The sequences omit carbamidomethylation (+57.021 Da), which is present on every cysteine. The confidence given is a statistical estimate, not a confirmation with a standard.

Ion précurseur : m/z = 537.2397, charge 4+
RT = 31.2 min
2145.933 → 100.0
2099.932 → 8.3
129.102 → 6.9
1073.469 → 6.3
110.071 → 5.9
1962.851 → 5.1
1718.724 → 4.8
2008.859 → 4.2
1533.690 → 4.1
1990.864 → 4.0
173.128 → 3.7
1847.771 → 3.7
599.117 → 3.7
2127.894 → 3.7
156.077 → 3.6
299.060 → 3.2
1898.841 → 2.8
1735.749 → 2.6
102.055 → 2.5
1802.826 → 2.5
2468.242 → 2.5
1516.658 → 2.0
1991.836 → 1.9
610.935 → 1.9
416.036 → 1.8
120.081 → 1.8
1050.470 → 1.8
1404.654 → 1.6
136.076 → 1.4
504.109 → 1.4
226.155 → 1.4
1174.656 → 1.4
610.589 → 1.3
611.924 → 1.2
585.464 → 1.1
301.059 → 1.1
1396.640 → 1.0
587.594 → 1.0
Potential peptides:
- [-17.0265]-QGLESDERFRTRENECH | probable
Monoisotopic mass: 2144.9294 Da
Error: +0.1 ppm
Bond coverage: 4 of 16
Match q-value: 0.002
Precursor neutral mass: 2144.930 Da
Order taken from the database: Q1-E4, S5-D6, R8-C16
Assigned peaks: 102.055 imm E, 110.071 imm H, 120.081 imm F, 156.077 y1, 1073.469 prec++, 1404.654 y10, 1516.658 y11-NH3, 1533.690 y11, 1718.724 y13-NH3, 1735.749 y13, 1847.771 y14-NH3, 1990.864 b16, 2145.933 prec

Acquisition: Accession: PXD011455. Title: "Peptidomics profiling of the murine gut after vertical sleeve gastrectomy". The sample originates from Mus musculus. The peptides were analyzed without enzymatic digestion. Measured on Q Exactive.